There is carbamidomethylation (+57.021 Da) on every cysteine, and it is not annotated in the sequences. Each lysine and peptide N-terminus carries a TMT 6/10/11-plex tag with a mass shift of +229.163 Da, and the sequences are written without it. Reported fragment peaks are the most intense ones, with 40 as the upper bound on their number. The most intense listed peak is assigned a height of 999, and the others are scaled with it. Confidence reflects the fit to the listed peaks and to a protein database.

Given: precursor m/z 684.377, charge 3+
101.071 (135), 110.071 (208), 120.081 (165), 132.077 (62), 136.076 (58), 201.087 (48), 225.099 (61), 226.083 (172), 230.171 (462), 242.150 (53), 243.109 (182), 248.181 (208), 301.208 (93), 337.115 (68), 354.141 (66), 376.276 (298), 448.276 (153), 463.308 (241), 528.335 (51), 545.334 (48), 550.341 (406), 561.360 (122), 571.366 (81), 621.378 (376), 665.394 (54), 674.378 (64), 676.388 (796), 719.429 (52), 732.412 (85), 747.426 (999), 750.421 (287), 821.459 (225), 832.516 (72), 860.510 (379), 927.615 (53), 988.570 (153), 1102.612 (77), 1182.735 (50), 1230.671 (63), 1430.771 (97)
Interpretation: AFLDALQNQAEASSK - almost certain
PTMs: only the fixed ones | Monoisotopic mass: 2050.1101 Da | Explained intensity: 81% | Bond coverage: 14 of 14 | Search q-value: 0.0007 | Source protein: Heat shock protein 75 kDa, mitochondrial (TRAP1, Q12931) | Protein positions: 182-196 | Organism: Homo sapiens | Neutral mass: 2050.109 Da | Residues the ladder does not order: none
Annotation:
101.071 135 immonium Q
110.071 208 unknown
120.081 165 immonium F
132.077 62 unknown
136.076 58 unknown
201.087 48 internal AE
225.099 61 unknown
226.083 172 unknown
230.171 462 tag ion
242.150 53 internal LQ
243.109 182 internal QN
248.181 208 unknown
301.208 93 b1
337.115 68 unknown
354.141 66 unknown
376.276 298 y1
448.276 153 b2
463.308 241 y2
528.335 51 unknown
545.334 48 unknown
550.341 406 y3
561.360 122 b3
571.366 81 unknown
621.378 376 y4
665.394 54 unknown
674.378 64 unknown
676.388 796 b4
719.429 52 a5
732.412 85 y5-18
747.426 999 b5
750.421 287 y5
821.459 225 y6
832.516 72 a6
860.510 379 b6
927.615 53 unknown
988.570 153 b7
1102.612 77 b8
1182.735 50 unknown
1230.671 63 b9
1430.771 97 unknown

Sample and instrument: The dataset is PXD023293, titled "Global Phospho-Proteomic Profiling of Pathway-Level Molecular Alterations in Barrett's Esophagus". The sample material stems from Homo sapiens. The sample: material: esophageal biopsy; multiplexed: Barrett's esophagus, paired adjacent normal and non-Barrett's control biopsies. Protease used: trypsin. The instrument in this experiment was Q Exactive HF-X. Processing: isotope clusters collapsed and converted to charge 1; other peaks left as measured.